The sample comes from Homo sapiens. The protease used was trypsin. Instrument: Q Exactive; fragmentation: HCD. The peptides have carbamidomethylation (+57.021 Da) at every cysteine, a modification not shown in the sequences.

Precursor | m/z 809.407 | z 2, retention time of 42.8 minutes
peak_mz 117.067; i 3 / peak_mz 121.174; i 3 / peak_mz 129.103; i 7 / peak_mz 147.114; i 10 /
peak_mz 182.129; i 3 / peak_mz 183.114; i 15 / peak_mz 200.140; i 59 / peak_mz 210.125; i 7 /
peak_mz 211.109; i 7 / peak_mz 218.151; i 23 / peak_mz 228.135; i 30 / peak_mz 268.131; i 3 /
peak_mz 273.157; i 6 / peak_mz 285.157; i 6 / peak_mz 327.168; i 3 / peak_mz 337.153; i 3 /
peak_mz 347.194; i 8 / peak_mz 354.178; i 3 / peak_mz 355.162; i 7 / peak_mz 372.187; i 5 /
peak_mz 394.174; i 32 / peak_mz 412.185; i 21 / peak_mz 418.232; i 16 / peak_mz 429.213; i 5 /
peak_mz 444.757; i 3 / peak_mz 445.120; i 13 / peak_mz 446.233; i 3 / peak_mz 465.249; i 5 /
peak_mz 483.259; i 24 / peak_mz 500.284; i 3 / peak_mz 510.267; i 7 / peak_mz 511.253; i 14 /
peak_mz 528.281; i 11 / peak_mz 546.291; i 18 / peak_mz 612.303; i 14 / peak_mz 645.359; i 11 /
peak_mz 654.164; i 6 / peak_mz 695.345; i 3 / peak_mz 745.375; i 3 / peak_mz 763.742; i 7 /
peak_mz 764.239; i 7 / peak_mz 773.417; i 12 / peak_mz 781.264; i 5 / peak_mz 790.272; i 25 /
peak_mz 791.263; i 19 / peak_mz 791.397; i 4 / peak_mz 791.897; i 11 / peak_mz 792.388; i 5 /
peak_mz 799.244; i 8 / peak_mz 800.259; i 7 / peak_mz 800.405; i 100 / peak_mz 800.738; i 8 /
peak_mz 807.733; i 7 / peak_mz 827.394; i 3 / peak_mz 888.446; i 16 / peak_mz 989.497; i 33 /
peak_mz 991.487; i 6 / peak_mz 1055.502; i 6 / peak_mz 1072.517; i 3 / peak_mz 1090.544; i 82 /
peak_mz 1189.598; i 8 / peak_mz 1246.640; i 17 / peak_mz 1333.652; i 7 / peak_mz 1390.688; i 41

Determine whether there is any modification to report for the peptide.
Negative.

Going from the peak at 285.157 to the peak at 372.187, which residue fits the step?
The peaks are 87.030 apart, matching serine (S) with residue mass 87.032.

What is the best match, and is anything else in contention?
1) QVGSGVTTDQVQAEAK 99%

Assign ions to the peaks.
y1-H2O at 129.103, y1 at 147.114, a2 at 200.140, b2-H2O at 210.125, b2-NH3 at 211.109, y2 at 218.151, b2 at 228.135, b3-NH3 at 268.131, b3 at 285.157, y3 at 347.194, b4-H2O at 354.178, b4-NH3 at 355.162, b4 at 372.187, b5-NH3 at 412.185, y4 at 418.232, b5 at 429.213, a6 at 500.284, b6-H2O at 510.267, b6-NH3 at 511.253, b6 at 528.281, y5 at 546.291, b7-NH3 at 612.303, y6 at 645.359, y15²⁺ at 745.375, y7 at 773.417, precursor-H2O²⁺ at 800.405, b9-H2O at 827.394, y8 at 888.446, y9 at 989.497, b11-NH3 at 1055.502, y10 at 1090.544, y12 at 1246.640, y14 at 1390.688

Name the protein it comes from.
Immunoglobulin heavy constant mu (IGHM, P01871), residues 154 to 169; it is shared, with other genes numbering 1.